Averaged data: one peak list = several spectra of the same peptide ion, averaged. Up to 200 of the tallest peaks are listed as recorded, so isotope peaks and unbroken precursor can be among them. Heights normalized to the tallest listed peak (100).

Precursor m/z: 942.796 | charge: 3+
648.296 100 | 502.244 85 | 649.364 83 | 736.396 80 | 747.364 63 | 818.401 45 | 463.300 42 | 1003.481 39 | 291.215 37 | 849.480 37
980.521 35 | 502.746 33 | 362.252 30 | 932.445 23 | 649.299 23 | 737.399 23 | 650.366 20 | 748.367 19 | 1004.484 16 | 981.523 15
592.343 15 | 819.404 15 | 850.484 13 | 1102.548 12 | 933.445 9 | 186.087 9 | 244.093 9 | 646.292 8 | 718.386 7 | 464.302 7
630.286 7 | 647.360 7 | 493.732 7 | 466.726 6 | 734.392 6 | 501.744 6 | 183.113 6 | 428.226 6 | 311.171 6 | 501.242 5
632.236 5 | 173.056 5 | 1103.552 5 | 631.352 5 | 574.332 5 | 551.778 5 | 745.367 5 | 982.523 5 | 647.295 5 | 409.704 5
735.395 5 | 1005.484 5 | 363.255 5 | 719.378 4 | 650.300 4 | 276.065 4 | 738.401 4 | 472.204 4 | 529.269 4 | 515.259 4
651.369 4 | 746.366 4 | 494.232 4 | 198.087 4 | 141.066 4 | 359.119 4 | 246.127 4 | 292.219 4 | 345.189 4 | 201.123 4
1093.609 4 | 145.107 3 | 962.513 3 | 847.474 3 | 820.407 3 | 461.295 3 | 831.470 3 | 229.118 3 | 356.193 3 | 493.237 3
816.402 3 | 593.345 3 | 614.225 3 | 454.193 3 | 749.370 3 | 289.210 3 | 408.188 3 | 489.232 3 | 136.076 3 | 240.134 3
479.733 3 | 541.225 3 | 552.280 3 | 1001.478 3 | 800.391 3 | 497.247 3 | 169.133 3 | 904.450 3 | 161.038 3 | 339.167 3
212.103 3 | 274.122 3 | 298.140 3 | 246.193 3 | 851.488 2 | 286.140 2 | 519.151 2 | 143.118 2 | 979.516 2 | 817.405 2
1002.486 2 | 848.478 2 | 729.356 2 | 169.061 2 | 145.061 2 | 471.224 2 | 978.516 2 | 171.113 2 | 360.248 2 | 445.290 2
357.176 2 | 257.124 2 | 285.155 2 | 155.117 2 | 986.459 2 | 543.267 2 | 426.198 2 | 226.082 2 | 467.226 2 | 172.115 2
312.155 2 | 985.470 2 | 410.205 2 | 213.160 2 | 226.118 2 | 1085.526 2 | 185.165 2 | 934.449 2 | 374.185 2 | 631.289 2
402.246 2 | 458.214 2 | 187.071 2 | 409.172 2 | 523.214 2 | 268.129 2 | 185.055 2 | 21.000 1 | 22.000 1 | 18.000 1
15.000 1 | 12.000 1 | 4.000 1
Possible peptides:
1) [iTRAQ4plex]-AETSDVANAVLDGADC[Carbamidomethyl]IMLSGETAK[iTRAQ4plex], 0.99
Chemical formula: C111[13C]6H196N30[15N]2O44S2
Theoretical neutral mass: 2825.3667 Da
Intensity explained: 75%
Interpreted peaks: {"143.12": "internal-VA-28", "145.06": "internal-SG", "145.11": "whole tag", "171.11": "internal-VA", "173.06": "internal-DG", "183.11": "internal-LS-18", "185.17": "internal-VL-28", "186.09": "internal-AN", "187.07": "internal-AD", "201.12": "internal-LS", "213.16": "internal-VL", "229.12": "internal-LD", "244.09": "internal-DGA", "246.13": "internal-C[Carbamidomethyl]I-28", "257.12": "internal-ANA", "274.12": "internal-C[Carbamidomethyl]I", "276.07": "internal-DC[Carbamidomethyl]", "285.16": "internal-VAN", "286.14": "internal-DVA", "291.22": "y1", "292.22": "y1 M+1", "345.19": "b2", "356.19": "internal-VANA", "357.18": "internal-LDGA", "359.12": "internal-DGAD", "362.25": "y2", "363.26": "y2 M+1", "428.23": "b3-18", "445.29": "y3-18", "463.30": "y3", "464.30": "y3 M+1", "515.26": "b4-18", "574.33": "y4-18", "592.34": "y4", "593.35": "y4 M+1", "630.29": "b5-18", "631.29": "b5-18 M+1", "631.35": "y5-18", "648.30": "b5", "649.30": "b5 M+1", "649.36": "y5", "650.30": "b5 M+2", "650.37": "y5 M+1", "651.37": "y5 M+2", "718.39": "y6-18", "719.38": "a6", "729.36": "b6-18", "736.40": "y6", "737.40": "y6 M+1", "738.40": "y6 M+2", "747.36": "b6", "748.37": "b6 M+1", "749.37": "b6 M+2", "800.39": "b7-18", "818.40": "b7", "819.40": "b7 M+1", "820.41": "b7 M+2", "831.47": "y7-18", "849.48": "y7", "850.48": "y7 M+1", "851.49": "y7 M+2", "904.45": "a8", "932.45": "b8", "933.45": "b8 M+1", "934.45": "b8 M+2", "962.51": "y8-18", "980.52": "y8", "981.52": "y8 M+1", "982.52": "y8 M+2", "985.47": "b9-18", "986.46": "b9-17", "1003.48": "b9", "1004.48": "b9 M+1", "1005.48": "b9 M+2", "1085.53": "b10-17", "1093.61": "y9", "1102.55": "b10", "1103.55": "b10 M+1"}

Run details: Taxon: Plasmodium falciparum. Peptide fragmentation: HCD.